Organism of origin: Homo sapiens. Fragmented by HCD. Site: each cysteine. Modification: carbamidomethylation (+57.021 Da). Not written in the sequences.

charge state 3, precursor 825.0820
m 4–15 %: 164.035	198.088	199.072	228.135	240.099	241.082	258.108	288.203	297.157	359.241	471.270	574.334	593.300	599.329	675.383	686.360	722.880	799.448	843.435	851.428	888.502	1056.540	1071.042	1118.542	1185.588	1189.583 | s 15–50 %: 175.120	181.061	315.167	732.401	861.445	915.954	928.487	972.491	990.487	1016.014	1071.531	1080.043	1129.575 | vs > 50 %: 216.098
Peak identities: y1 at 175.12; int SQ-H2O at 198.09; int SQ at 216.10; int QV at 228.14; int EQ-H2O at 240.10; int EQ at 258.11; y2 at 288.20; int SQV-H2O at 297.16; int SQV at 315.17; y3 at 359.24; b4 at 471.27; y5 at 574.33; b10^2 at 593.30; b5 at 599.33; y6 at 675.38; b6 at 686.36; y7 at 732.40; b7 at 799.45; y8-H2O at 843.44; y8 at 861.45; b8 at 928.49; y9 at 990.49; b9 at 1056.54; y10 at 1118.54; b10 at 1185.59; y11 at 1189.58
Interpretation: RSQVQSLEQEVAQEEGTSQALR (prob. 0.99)
Molecular formula: C100H169N33O40
Theoretical neutral mass: 2472.2205 Da
Share of listed intensity explained: 64%
Bonds covered: 17 of 21
Species: Homo sapiens